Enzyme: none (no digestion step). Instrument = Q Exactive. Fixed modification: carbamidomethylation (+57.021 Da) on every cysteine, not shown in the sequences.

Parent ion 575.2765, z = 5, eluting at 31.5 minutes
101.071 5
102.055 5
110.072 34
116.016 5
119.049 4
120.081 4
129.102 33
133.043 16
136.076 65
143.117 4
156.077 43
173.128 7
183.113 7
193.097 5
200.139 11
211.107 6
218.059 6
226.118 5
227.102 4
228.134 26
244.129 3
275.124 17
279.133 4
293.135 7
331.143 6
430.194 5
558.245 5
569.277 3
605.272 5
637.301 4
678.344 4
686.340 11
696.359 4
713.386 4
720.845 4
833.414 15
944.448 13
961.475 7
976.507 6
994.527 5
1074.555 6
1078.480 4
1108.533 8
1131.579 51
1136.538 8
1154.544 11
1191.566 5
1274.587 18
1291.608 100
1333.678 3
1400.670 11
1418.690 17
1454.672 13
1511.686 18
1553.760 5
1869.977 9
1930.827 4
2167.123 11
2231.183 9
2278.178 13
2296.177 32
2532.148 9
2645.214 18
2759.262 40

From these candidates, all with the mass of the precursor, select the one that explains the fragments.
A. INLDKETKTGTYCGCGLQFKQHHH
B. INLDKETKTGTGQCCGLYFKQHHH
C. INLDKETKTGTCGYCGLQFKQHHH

The answer is C.

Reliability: very high
Labelled peaks:
mz,ion
1291.608,y10
136.076,immonium Y
1131.579,y9
156.077,y1
2759.262,y23
110.072,immonium H
228.134,b2
1274.587,y10-17
1511.686,y12
2645.214,y22
1418.690,b13
275.124,y2-18
133.043,immonium C(cam)
833.414,y6
1454.672,y11
944.448,y7-17
200.139,a2
686.340,y5
1400.670,b13-18
2532.148,y21
293.135,y2
961.475,y7
1074.555,y8
211.107,b2-17
331.143,internal-CGL
218.059,internal-CG
101.071,immonium Q
102.055,immonium E
430.194,y3
558.245,y4
1930.827,y16
696.359,b6-17
120.081,immonium F
713.386,b6
244.129,internal-DK